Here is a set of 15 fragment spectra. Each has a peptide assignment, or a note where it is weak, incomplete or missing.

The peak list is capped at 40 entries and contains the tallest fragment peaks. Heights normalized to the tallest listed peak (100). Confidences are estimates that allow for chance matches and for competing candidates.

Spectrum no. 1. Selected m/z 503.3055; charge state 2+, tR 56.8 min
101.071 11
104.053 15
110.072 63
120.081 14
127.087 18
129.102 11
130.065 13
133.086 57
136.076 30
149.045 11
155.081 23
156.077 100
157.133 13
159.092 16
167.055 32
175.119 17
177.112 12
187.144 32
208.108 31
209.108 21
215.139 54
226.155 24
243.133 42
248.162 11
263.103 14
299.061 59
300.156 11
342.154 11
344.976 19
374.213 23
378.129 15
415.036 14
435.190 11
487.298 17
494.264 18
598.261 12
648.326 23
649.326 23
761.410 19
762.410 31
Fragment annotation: no assignments
Leading candidate: unidentified

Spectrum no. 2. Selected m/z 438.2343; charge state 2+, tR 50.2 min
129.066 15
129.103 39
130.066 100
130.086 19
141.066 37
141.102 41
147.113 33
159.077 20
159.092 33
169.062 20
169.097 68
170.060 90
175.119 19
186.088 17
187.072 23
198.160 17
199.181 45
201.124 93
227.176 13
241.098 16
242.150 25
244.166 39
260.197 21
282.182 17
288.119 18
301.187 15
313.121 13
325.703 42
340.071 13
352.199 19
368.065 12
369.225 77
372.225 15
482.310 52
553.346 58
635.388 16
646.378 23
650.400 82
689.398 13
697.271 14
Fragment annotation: y1-H2O (129.103), y1-NH3 (130.086), y1 (147.113), a2 (159.077), imm. W (159.092), b2-H2O (169.062), b2 (187.072), y2 (260.197), y6 (689.398)
Leading candidate: AN[+0.9840]ATAWLK
Confidence in the match: 45%

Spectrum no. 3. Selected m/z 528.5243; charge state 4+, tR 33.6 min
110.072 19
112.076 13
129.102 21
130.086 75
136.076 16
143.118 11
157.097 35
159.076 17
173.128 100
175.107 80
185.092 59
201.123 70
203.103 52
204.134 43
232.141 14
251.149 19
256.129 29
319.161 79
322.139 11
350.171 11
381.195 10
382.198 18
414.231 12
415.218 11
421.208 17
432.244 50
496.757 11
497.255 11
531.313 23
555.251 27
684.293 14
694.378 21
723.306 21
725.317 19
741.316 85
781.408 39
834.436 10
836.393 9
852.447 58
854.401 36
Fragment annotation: imm. H (110.072), y1-H2O (129.102), y1-NH3 (130.086), y14++ (834.436), b8-H2O (854.401)
Leading candidate: RNTASDQVTQHVHFVDKK picked at isotope +1
Confidence in the match: 30%

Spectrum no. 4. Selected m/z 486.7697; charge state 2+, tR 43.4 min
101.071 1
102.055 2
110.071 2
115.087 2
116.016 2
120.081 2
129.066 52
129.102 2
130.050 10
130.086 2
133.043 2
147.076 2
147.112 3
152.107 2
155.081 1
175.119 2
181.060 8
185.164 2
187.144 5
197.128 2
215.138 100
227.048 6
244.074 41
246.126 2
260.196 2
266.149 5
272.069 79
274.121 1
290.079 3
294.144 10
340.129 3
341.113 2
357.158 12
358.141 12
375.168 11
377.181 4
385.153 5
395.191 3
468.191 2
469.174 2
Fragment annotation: no assignments
Leading candidate: not identified

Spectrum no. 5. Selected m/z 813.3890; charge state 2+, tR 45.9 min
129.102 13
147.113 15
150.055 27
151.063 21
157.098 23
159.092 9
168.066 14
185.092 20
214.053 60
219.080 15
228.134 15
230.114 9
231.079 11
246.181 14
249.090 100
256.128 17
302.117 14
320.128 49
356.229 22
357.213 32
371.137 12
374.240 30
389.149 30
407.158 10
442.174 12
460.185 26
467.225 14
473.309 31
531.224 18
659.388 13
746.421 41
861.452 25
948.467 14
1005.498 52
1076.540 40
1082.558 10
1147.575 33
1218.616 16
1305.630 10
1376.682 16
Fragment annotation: y1-H2O (129.102), y1 (147.113), imm. W (159.092), b2-CH4SO (185.092), internal-M[+15.9949]A (219.080), internal-VQ (228.134), internal-ASA (230.114), b2-H2O (231.079), y2 (246.181), b2 (249.090), b3-CH4SO (256.128), b3-H2O (302.117), b3 (320.128), y3-H2O (356.229), y3-NH3 (357.213), y3 (374.240), b4-H2O (389.149), b4 (407.158), b5-H2O (460.185), y4 (473.309), b6-H2O (531.224), y5 (659.388), y6 (746.421), y7 (861.452), y9 (1005.498), y10 (1076.540), y11 (1147.575), y12 (1218.616), y14 (1376.682)
Leading candidate: TM[+15.9949]ASAAAGSN[+0.9840]SWVQVK picked at isotope +1
Confidence in the match: 90%
Cleavages seen: 13 of 15

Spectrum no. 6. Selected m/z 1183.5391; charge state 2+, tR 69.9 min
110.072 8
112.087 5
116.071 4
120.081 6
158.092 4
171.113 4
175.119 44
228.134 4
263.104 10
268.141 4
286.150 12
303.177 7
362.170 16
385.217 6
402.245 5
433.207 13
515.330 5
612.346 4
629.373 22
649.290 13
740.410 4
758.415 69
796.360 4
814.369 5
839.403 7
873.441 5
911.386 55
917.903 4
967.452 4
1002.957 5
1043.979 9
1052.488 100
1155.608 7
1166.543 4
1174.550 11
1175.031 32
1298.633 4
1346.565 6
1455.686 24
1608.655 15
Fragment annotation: imm. R-NH3 (112.087), imm. F (120.081), y1-NH3 (158.092), internal-VA (171.113), y1 (175.119), internal-NL (228.134), b2 (263.104), y2-NH3 (286.150), y2 (303.177), b3 (362.170), y3-NH3 (385.217), y3 (402.245), b4 (433.207), y4 (515.330), y5-NH3 (612.346), y5 (629.373), y6-H2O (740.410), y6 (758.415), y7 (873.441), b9 (911.386), y16++ (917.903), y18++ (1002.957), y19-NH3++ (1043.979), y19++ (1052.488), precursor-NH3++ (1175.031), y12 (1455.686), b15 (1608.655)
Leading candidate: FDVAVGANDAYGQYDENLVQR plus a sodium ion in place of a proton (+21.982 Da), site not determined
Confidence in the match: 90%

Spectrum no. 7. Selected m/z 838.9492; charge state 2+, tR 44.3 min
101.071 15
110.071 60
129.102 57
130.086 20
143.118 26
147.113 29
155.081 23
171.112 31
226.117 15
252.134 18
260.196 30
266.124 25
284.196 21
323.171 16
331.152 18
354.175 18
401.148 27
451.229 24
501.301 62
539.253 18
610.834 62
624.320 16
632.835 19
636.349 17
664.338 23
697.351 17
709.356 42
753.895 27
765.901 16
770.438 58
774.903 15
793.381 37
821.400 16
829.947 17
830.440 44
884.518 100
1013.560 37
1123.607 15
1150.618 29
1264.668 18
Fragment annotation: imm. H (110.071), y1-H2O (129.102), y1-NH3 (130.086), a2 (143.118), y1 (147.113), b2 (171.112), y2 (260.196), b3 (284.196), y10-NH3++ (624.320), y10++ (632.835), a6 (636.349), b6 (664.338), y11++ (697.351), b12++ (709.356), y12++ (753.895), b13++ (765.901), y6-NH3 (770.438), b7 (793.381), precursor-H2O++ (829.947), precursor-NH3++ (830.440), y7 (884.518), y8 (1013.560), y9 (1150.618), y10 (1264.668)
Leading candidate: GIIENHEPLREELK
Confidence in the match: 99%
Mass error: -3.3 ppm | Cleavages seen: 8 of 13 | Specificity: one end was not made by the enzyme

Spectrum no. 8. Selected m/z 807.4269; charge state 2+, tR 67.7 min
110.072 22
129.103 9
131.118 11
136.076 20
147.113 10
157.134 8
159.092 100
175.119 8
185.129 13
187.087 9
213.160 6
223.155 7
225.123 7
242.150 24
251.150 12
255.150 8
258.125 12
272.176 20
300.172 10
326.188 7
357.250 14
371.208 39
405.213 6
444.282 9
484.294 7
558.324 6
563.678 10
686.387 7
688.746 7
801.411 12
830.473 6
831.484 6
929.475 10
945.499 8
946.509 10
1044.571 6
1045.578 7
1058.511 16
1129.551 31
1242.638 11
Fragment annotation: y1-H2O (129.103), y1 (147.113), a2 (157.134), imm. W (159.092), b2 (185.129), internal-AW (258.125), internal-WL-CO (272.176), internal-WL (300.172), y3 (357.250), b3 (371.208), y4 (444.282), b4 (484.294), y5 (558.324), y6 (686.387), y7 (801.411), y8 (929.475), y9 (1058.511), y10 (1129.551), y11 (1242.638)
Leading candidate: LAWLAEQDQNSPIK picked at isotope +1
Confidence in the match: 99%
Cleavages seen: 11 of 13

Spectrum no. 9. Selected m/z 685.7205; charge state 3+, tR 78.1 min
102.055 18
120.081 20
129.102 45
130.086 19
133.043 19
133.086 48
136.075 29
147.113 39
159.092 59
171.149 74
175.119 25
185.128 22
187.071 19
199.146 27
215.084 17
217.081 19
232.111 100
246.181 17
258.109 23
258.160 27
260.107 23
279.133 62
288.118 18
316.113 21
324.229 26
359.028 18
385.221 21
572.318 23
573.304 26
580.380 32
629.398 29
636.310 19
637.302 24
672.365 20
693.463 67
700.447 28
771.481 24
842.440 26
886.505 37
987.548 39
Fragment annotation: y1-H2O (129.102), y1-NH3 (130.086), y1 (147.113), imm. W (159.092), a2 (171.149), b2 (199.146), internal-DAA (258.109), internal-TDA (288.118), b3 (385.221), y6 (629.398), y7 (700.447), y8 (771.481), b8 (842.440), y9 (886.505), y10 (987.548)
Leading candidate: VVWVTDAALLTDAAANALLK
Confidence in the match: 70%
Competing matches: VVWISDAALLTDAAANALLK (prob. 20%)

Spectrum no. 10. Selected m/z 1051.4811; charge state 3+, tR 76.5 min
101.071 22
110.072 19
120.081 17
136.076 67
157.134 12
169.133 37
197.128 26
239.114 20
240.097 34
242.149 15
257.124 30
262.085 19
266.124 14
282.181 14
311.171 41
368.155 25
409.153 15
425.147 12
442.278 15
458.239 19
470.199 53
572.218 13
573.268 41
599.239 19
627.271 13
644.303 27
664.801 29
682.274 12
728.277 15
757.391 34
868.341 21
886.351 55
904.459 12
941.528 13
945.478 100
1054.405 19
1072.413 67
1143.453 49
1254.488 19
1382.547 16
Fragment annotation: imm. Q (101.071), imm. H (110.072), imm. F (120.081), imm. Y (136.076), a2 (157.134), internal-PV-CO (169.133), internal-PV (197.128), internal-LQ (242.149), internal-QQ (257.124), internal-M[+15.9949]N (262.085), internal-HQ (266.124), b3 (282.181), internal-PVN (311.171), internal-FM[+15.9949]N (409.153), internal-M[+15.9949]NY (425.147), internal-PVNF (458.239), y4 (470.199), internal-FM[+15.9949]NY (572.218), internal-PVNFD (573.268), y5 (599.239), internal-PVNFDA (644.303), y6 (728.277), b7 (757.391), y8-H2O (868.341), y8 (886.351), y10-H2O (1054.405), y10 (1072.413), y11 (1143.453), y12-NH3 (1254.488), y13-NH3 (1382.547)
Leading candidate: LAPVNFDALFM[+15.9949]NYLQQQAGEGTEEHQDA
Confidence in the match: 90%
Mass error: +0.7 ppm | Cleavages seen: 8 of 27 | Specificity: one end was not made by the enzyme

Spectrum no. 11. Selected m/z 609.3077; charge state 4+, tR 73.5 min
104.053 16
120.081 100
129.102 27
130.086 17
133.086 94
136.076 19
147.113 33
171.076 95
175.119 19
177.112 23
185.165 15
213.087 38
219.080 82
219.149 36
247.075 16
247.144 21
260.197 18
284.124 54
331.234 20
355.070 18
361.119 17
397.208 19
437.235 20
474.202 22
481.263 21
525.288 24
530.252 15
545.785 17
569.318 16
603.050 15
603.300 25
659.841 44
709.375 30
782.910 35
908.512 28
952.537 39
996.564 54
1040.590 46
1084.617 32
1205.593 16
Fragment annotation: imm. M (104.053), imm. F (120.081), y1-H2O (129.102), y1-NH3 (130.086), y1 (147.113), a2 (219.080), b2 (247.075), y2 (260.197), internal-PDA (284.124), y3 (331.234), b4 (361.119), internal-LPDA (397.208), b5 (474.202), y9++ (545.785), y10++ (603.300), y11++ (659.841), y12++ (709.375), y13++ (782.910), y10 (1205.593)
Leading candidate: DMGGLPDALFVIDADH[+57.0215]EHIAIK
Confidence in the match: 35%
Competing matches: DMGGLPDALFVIDADHEH[+57.0215]IAIK (prob. 30%)

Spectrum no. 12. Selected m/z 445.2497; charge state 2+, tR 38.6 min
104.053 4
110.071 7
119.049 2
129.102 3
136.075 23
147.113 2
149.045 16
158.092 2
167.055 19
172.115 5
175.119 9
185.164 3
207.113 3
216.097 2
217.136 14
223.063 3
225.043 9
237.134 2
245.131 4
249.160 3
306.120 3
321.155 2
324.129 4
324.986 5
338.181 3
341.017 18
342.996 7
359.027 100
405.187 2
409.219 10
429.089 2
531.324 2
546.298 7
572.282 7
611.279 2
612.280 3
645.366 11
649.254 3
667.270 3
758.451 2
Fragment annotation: imm. M (104.053), y1-NH3 (158.092), y1 (175.119), a2 (217.136), b2 (245.131), y5 (546.298), y6 (645.366), y7 (758.451)
Leading candidate: MLVGSINR
Confidence in the match: 75%

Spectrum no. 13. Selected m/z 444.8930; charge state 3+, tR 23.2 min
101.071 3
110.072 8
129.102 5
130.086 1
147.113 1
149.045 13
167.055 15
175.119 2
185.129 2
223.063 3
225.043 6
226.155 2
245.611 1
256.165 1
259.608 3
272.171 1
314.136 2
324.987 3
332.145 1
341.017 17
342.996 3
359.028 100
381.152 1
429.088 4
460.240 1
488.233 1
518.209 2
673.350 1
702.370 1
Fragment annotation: imm. Q (101.071), imm. H (110.072), y1-H2O (129.102), y1-NH3 (130.086), y1 (147.113), b5++ (259.608), b4 (381.152), b5 (518.209), y6 (702.370)
Leading candidate: HGAN[+0.9840]HLAEQLNK
Confidence in the match: 75%

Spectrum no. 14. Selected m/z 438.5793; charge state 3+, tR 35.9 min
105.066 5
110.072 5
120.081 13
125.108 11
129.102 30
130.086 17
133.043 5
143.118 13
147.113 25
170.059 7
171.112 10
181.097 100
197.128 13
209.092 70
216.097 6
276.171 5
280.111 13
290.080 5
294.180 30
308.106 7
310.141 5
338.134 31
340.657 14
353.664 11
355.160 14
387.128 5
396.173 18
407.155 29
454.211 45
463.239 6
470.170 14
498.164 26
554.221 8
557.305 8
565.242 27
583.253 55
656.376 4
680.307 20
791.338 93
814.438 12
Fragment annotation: imm. H (110.072), y1-H2O (129.102), y1-NH3 (130.086), a2 (143.118), y1 (147.113), b2 (171.112), y9-NH3++ (463.239), y5 (557.305), y6 (656.376), y8 (814.438)
Leading candidate: IGLSQSAVSHSVK picked at isotope +1
Confidence in the match: 90%
Cleavages seen: 5 of 12

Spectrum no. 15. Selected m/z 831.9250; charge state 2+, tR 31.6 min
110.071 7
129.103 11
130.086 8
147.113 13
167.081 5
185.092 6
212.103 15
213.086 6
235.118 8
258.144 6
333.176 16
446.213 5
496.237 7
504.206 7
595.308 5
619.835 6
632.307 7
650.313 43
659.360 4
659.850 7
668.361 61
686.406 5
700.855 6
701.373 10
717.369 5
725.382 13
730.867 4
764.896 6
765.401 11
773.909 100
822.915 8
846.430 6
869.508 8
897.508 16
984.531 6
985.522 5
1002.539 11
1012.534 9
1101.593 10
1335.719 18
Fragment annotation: imm. H (110.071), y1-H2O (129.103), y1-NH3 (130.086), y1 (147.113), a2 (185.092), internal-PN (212.103), b2 (213.086), internal-PH (235.118), y2-H2O (258.144), y3 (333.176), internal-PNPH (446.213), y4 (496.237), internal-PGYGE (504.206), y11++ (619.835), y6-H2O (632.307), y6 (650.313), y12-H2O++ (659.360), y12-NH3++ (659.850), y12++ (668.361), internal-PHVRPV (686.406), y13++ (725.382), y14-H2O++ (764.896), y14-NH3++ (765.401), y14++ (773.909), precursor-NH3++ (822.915), y8 (846.430), y9-H2O (984.531), y9 (1002.539), b9 (1012.534), y10 (1101.593), y12 (1335.719)
Leading candidate: DPNPHVRPVPGYGEK picked at isotope +1
Confidence in the match: 99%
Cleavages seen: 11 of 14

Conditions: Digestion was done with trypsin. Mass spectrometer Q Exactive HF, fragmentation HCD.